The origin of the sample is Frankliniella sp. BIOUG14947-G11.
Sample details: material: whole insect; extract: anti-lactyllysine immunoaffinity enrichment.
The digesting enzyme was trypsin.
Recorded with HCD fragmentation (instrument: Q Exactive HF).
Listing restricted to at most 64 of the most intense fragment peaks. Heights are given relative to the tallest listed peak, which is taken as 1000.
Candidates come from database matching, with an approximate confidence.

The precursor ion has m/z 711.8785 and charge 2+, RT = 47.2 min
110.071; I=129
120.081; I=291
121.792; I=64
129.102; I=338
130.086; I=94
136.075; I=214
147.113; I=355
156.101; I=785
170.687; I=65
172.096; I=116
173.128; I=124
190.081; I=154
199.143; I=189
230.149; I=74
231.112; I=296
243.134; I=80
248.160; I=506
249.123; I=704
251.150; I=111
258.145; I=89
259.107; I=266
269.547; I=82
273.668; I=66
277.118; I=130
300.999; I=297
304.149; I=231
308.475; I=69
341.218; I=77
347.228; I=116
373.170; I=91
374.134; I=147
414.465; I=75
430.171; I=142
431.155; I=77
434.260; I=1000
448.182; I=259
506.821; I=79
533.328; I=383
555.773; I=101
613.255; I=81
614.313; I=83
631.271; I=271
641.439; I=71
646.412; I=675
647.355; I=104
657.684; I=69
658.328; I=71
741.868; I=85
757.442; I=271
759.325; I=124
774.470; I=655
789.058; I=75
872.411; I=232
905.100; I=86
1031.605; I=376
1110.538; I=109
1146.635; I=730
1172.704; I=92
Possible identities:
* EFDGK(lac)QLVSVTK | 90%
PTMs: lactylation on K5
Molecular formula: C63H103N15O22
Mass error: +1.6 ppm
Bond coverage: 10 of 11
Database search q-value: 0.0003
Measured neutral mass: 1421.742 Da
Order taken from the database: G4-K5
Peak annotations: 147.113 y1 +K; 248.160 y2 +T; 347.228 y3 +V; 434.260 y4 +S; 533.328 y5 +V; 646.412 y6 +L; 774.470 y7 +Q; 1031.605 y9 +GK(lac); 1146.635 y10 +D; 647.355 y11++ +F; 277.118 b2 +EF; 129.102 y1-H2O; 130.086 y1-NH3; 230.149 y2-H2O; 757.442 y7-NH3; 259.107 b2-H2O; 374.134 b3-H2O; 431.155 b4-H2O; 631.271 b5-H2O; 759.325 b6-H2O; 872.411 b7-H2O; 249.123 a2; 258.145 internal GK(lac); 341.218 internal QLV; 373.170 internal DGK(lac); 120.081 F immonium